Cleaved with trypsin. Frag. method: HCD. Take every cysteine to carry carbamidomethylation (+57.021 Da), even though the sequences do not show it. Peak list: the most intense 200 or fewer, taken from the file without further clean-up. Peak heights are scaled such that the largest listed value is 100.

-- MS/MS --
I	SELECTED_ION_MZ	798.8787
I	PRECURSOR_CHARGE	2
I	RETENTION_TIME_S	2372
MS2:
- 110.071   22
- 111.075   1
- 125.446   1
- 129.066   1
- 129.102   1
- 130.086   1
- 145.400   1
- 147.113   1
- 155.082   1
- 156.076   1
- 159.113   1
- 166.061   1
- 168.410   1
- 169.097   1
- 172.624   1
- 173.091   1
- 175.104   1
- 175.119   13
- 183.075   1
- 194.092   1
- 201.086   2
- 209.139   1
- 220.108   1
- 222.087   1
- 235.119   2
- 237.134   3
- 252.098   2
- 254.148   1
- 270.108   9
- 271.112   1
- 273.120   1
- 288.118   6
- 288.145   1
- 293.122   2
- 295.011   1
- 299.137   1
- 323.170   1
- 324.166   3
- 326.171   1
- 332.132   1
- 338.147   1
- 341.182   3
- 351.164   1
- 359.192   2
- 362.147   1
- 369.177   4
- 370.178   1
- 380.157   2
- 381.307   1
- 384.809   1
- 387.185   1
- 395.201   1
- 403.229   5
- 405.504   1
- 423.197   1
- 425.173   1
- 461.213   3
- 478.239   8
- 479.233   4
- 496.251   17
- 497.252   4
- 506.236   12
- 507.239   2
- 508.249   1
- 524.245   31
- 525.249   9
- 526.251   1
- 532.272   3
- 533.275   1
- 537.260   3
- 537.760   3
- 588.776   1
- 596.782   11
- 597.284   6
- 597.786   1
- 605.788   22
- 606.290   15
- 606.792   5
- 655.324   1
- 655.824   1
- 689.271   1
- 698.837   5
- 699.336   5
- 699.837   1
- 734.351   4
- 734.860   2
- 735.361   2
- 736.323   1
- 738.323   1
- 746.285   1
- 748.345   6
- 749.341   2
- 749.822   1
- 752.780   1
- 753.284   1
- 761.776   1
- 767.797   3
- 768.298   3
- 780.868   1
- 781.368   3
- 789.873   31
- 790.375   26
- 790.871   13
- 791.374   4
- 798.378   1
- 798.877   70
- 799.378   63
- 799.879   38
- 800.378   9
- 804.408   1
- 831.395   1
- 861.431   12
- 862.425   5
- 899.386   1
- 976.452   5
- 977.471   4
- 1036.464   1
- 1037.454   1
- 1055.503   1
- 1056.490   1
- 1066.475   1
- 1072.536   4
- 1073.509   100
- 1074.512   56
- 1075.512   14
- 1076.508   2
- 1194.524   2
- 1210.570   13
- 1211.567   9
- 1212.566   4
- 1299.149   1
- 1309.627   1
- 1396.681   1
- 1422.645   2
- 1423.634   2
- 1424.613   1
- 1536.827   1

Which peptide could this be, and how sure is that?
EASVHPDISEELN[Deamidated]R
Conf.: high

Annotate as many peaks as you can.
- 175.119: y1
- 403.229: y3
- 532.272: y4
- 748.345: y6
- 861.431: y7
- 976.452: y8
- 1073.509: y9
- 537.260: y9^2+
- 1210.570: y10
- 605.788: y10^2+
- 1309.627: y11
- 655.324: y11^2+
- 698.837: y12^2+
- 734.351: y13^2+
- 201.086: b2
- 288.118: b3
- 387.185: b4
- 524.245: b5
- 736.323: b7
- 1194.524: b11
- 1422.645: b13
- 273.120: y2-NH3
- 1055.503: y9-H2O
- 1056.490: y9-NH3
- 596.782: y10-H2O^2+
- 183.075: b2-H2O
- 270.108: b3-H2O
- 369.177: b4-H2O
- 506.236: b5-H2O
- 831.395: b8-H2O
- 173.091: a2
- 359.192: a4
- 496.251: a5
- 789.873: prec-H2O^2+
- 798.877: prec^2+
- 209.139: int. VH-CO
- 235.119: int. HP
- 237.134: int. VH
- 324.166: int. SVH
- 326.171: int. PDI
- 395.201: int. ASVH
- 110.071: imm H
- 111.075: imm H isotope
- 271.112: b3-H2O isotope
- 370.178: b4-H2O isotope
- 497.252: a5 isotope
- 507.239: b5-H2O isotope
- 525.249: b5 isotope
- 526.251: b5 2nd isotope
- 533.275: y4 isotope
- 537.760: y9^2+ isotope
- 597.284: y10-H2O^2+ isotope
- 597.786: y10-H2O^2+ 2nd isotope
- 606.290: y10^2+ isotope
- 606.792: y10^2+ 2nd isotope
- 655.824: y11^2+ isotope
- 699.336: y12^2+ isotope
- 699.837: y12^2+ 2nd isotope
- 790.375: prec-H2O^2+ isotope
- 790.871: prec-H2O^2+ 2nd isotope
- 791.374: prec-H2O^2+ 3rd isotope
- 799.378: prec^2+ isotope
- 799.879: prec^2+ 2nd isotope
- 800.378: prec^2+ 3rd isotope
- 1074.512: y9 isotope
- 1075.512: y9 2nd isotope
- 1076.508: y9 3rd isotope
- 1211.567: y10 isotope
- 1212.566: y10 2nd isotope

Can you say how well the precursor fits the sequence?
Computed m/z 798.8786, giving +0.1 ppm error.

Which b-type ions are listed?
b2, b3, b4, b5, b7, b11 and b13.

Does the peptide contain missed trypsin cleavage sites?
No site was missed.

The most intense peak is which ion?
mz=1073.509; ion=y9; description=the last 9 residues (PDISEELNR), charge 1+